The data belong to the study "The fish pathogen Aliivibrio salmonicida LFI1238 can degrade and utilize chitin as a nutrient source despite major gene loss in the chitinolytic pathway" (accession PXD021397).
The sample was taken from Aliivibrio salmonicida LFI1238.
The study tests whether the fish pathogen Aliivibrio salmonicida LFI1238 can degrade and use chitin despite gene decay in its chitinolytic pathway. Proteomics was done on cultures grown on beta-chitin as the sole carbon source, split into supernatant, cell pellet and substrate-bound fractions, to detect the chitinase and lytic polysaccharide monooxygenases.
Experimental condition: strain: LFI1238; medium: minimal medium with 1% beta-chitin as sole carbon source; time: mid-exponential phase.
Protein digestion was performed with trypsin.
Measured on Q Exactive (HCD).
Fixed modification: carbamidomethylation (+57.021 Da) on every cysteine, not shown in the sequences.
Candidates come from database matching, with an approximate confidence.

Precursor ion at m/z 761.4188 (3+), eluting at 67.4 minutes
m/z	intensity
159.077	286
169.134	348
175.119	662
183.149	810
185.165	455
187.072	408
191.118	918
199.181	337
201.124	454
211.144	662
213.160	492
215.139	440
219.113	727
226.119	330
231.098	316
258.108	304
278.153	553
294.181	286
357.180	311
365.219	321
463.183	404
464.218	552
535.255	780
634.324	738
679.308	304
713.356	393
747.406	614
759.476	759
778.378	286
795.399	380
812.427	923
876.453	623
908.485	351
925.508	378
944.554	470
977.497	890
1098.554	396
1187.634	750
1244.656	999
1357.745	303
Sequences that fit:
- LGSNNVQVILGPLTEIVAGEMK, firm
PTMs: none; Formula: C100H172N26O32S; Calculated mass: 2281.2352 Da; Intensity explained: 66%; Bonds covered: 12 of 21; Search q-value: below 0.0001; Order not fixed by the main ion series: L1-Q7, P12-L13, G19-E20, M21-K22
Peak annotations: 1244.66 [y12]; 812.43 [b8]; 977.50 [y9]; 183.15 [internal-PL-CO]; 535.26 [y5]; 1187.63 [y11]; 634.32 [y6]; 211.14 [internal-PL]; 876.45 [y8]; 747.41 [y7]; 278.15 [y2]; 464.22 [y4]; 213.16 [internal-VI]; 185.17 [internal-VI-CO]; 215.14 [internal-LT]; 187.07 [internal-GE]; 713.36 [b7]; 795.40 [b8-NH3]; 925.51 [b9]; 908.49 [b9-NH3]; 231.10 [internal-TE]; 357.18 [internal-VAGE]; 258.11 [internal-AGE]; 1357.75 [y13]; 159.08 [internal-GE-CO]